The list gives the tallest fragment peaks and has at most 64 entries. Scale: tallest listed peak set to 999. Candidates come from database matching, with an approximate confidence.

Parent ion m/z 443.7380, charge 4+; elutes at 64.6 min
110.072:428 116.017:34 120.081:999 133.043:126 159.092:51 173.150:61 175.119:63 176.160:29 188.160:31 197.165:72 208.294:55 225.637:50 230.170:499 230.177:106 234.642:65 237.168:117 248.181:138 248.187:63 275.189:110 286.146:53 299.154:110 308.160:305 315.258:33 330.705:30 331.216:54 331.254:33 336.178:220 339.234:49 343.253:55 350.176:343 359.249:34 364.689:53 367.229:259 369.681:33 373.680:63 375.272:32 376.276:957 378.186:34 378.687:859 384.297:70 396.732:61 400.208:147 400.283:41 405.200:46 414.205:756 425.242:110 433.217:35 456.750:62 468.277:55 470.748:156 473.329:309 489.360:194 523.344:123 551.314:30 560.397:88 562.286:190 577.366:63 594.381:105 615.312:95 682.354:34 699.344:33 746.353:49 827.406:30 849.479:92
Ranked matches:
1. [TMT6plex]-HTM[Oxidation]MFSATFPK[TMT6plex] [secure]
Molecular formula: C75[13C]8H128N16[15N]2O20S2
Monoisotopic mass: 1770.9203 Da
Mass error: +1.5 ppm
Explained intensity: 47%
Bonds covered: 6 of 10
Observed mass: 1770.923 Da
Order not fixed by the main ion series: F5-F9
What each peak is: 120.081 imm F; 376.276 y1; 230.170 whole tag; 110.072 imm H; 473.329 y2; 308.160 b3(2+); 367.229 b1; 237.168 y2(2+); 299.154 b3-18(2+); 615.312 b3; 234.642 b2(2+); 373.680 b4(2+); 468.277 b2; 225.637 b2-18(2+); 339.234 a1; 746.353 b4; 682.354 b4-64; 359.249 y1-17; 551.314 b3-64

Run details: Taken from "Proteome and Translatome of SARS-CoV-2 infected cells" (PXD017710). The sample was prepared from Homo sapiens. Sample conditions: run type: fraction series; material: cells; fraction: 8. Proteolysis was carried out with trypsin. The instrument was Q Exactive HF, and the fragmentation method was HCD.